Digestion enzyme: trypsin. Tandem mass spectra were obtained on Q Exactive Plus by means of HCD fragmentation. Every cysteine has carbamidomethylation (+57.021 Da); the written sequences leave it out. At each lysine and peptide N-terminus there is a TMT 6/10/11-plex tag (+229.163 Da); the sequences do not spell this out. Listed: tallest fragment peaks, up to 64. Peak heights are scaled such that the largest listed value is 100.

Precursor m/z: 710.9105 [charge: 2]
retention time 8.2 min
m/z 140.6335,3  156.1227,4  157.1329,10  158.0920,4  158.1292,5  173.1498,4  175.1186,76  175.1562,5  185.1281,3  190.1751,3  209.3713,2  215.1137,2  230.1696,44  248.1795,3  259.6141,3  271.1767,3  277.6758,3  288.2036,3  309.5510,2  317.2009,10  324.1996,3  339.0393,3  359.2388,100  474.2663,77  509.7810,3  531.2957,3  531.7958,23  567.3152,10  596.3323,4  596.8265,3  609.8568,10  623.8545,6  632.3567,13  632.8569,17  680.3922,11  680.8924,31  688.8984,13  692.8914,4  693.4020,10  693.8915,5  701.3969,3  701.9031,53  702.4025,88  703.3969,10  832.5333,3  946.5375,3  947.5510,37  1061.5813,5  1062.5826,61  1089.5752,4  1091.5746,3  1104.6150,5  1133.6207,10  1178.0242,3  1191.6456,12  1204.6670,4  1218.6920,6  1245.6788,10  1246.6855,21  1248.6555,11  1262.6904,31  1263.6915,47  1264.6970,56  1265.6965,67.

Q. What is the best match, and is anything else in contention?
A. STGKDDAIR (99%)

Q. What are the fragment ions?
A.
  157.1329 int AI-CO
  158.0920 y1-NH3+
  175.1186 y1+
  185.1281 int AI
  230.1696 tag ion
  271.1767 y2-NH3+
  288.2036 y2+
  317.2009 b1+
  359.2388 y3+
  474.2663 y4+
  531.7958 b6++
  567.3152 b7++
  623.8545 b8++
  701.9031 prec-H2O++
  702.4025 prec-NH3++
  832.5333 b4+
  946.5375 y6+
  947.5510 b5+
  1062.5826 b6+
  1104.6150 y8+
  1133.6207 b7+
  1246.6855 b8+

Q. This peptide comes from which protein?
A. Large ribosomal subunit assembly factor BipA (typA, A0A3T1CKK6), residues 548 to 556.

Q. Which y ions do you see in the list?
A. y1, y2, y3, y4, y6 and y8.